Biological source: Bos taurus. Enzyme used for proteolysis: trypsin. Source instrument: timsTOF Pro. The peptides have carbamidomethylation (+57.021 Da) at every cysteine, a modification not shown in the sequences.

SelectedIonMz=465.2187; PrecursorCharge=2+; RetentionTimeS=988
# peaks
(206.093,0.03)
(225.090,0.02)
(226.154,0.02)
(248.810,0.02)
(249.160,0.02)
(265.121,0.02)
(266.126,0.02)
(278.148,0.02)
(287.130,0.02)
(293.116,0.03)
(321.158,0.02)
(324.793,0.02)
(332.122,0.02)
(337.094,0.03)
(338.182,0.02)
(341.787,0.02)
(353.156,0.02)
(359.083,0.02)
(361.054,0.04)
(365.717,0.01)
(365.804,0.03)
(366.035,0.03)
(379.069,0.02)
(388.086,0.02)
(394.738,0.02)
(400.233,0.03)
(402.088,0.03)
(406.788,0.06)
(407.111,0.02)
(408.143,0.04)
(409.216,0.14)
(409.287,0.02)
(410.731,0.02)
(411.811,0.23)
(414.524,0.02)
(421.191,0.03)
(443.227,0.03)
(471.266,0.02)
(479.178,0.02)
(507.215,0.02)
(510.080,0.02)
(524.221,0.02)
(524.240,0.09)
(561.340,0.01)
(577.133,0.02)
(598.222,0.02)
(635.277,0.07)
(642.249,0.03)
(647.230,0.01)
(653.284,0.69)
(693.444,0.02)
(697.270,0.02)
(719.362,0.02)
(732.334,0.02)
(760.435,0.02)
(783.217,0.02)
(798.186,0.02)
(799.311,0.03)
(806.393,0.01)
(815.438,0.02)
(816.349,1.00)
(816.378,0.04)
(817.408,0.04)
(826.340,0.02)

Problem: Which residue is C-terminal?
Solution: It is arginine (R).

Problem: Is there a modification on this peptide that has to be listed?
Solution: The answer is no.

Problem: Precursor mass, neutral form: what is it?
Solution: Evaluating 2 × (m/z − 1.00728) gives 928.423 Da.

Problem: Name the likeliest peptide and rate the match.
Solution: IYEDAYR
Estimated confidence: almost certain
Other contenders: -

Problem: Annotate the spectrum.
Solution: 338.182 = y(2); 409.216 = y(3); 524.240 = y(4); 653.284 = y(5); 816.349 = y(6); 321.158 = y(2)-NH3; 507.215 = y(4)-NH3; 635.277 = y(5)-H2O; 799.311 = y(6)-NH3; 249.160 = a(2)

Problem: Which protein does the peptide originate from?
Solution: Transcription factor A, mitochondrial (TFAM, Q0II87), residues 98 to 104.